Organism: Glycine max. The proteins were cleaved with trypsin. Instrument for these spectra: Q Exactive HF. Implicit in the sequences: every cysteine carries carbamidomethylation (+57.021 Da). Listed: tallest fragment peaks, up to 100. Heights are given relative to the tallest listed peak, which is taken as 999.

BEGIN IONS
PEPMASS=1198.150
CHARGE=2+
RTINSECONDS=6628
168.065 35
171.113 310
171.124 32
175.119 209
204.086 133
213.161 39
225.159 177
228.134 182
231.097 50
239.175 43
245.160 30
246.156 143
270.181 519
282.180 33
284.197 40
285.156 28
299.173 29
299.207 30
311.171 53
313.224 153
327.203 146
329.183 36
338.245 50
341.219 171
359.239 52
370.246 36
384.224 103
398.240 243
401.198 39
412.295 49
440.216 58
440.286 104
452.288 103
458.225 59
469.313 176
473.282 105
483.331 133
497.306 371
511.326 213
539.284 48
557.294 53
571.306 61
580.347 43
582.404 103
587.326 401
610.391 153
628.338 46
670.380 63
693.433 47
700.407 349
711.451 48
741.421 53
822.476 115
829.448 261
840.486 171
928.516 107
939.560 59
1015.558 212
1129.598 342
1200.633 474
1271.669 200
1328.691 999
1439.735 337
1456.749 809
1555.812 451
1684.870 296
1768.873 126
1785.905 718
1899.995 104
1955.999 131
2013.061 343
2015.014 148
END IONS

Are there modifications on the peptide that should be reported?
No, none.

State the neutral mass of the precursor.
Multiplying (m/z − 1.00728) by 2 gives a neutral mass of 2394.285 Da.

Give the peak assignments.
y1	175.12
y2	246.16
y3	359.24
y4	473.28
y5	587.33
y6	700.41
y7	829.45
y8	928.52
y9	1015.56
y10	1129.60
y11	1200.63
y12	1271.67
y13	1328.69
y14	1456.75
y15	1555.81
y16	1684.87
y17	1785.91
y19	1956.00
b2	171.11
b3	270.18
b5	440.29
b6	497.31
b7	610.39
b9	840.49
b10	939.56
y14-NH3	1439.74
y17-NH3	1768.87
b8-H2O	693.43
b9-H2O	822.48
a6	469.31
internal-VL	213.16
internal-VQ	228.13
internal-TE	231.10
internal-AVL	284.20
internal-VQG	285.16
internal-NLA	299.17
internal-VLGG	327.20
internal-GGIT	329.18
internal-AVLG	341.22
internal-TEVQ	458.23

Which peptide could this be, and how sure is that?
  VAVLGGITEVQGAANSVEINNLAR - 99%

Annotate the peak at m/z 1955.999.
What appears at m/z 1955.999 is y19, namely the last 19 residues (GITEVQGAANSVEINNLAR), charge 1+.

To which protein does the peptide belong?
Cysteine proteinase inhibitor (GLYMA_14G038500, K7M4T1), residues 7 to 30 (other genes whose proteins hold it: 1).